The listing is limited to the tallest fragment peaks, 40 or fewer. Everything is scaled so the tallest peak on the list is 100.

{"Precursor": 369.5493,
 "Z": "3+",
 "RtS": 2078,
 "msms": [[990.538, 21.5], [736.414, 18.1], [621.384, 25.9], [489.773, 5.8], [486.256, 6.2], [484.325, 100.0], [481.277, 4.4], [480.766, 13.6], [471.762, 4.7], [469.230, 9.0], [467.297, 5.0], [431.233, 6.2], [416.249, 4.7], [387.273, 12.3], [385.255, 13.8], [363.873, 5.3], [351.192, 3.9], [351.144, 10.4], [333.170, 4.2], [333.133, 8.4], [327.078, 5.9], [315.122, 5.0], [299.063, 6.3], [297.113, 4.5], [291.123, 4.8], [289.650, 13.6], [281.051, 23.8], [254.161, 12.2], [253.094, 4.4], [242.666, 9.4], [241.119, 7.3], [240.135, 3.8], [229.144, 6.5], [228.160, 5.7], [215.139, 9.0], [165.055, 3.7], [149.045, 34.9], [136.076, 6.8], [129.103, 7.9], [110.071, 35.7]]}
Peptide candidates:
- KELDHPRIV: secure, 99%
Precursor error: +1.5 ppm
Matched intensity: 56%
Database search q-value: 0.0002
Measured neutral mass: 1105.626 Da
Fragment matches:
110.071,imm(H)
240.135,b(2)-H2O
241.119,b(2)-NH3
242.666,y(4)(2+)
253.094,internal-DH
254.161,internal-PR
363.873,p-NH3(3+)
387.273,y(3)
416.249,y(7)-H2O(2+)
467.297,y(4)-NH3
469.230,b(4)-NH3
480.766,y(8)-H2O(2+)
484.325,y(4)
486.256,b(4)
489.773,y(8)(2+)
621.384,y(5)
736.414,y(6)

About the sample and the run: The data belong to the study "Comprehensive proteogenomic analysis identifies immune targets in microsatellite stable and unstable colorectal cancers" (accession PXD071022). The sample under study is from Homo sapiens. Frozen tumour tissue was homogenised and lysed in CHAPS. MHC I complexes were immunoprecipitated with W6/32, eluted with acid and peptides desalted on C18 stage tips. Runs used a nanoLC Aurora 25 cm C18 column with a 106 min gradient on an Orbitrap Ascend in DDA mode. Sample details: material: primary tumor tissue (large intestine); clinical group: mucinous adenocarcinoma; extract: HLA class I peptides (W6/32 immunoprecipitation). The analysis was done without digesting the sample with a protease. Instrument = Orbitrap Ascend.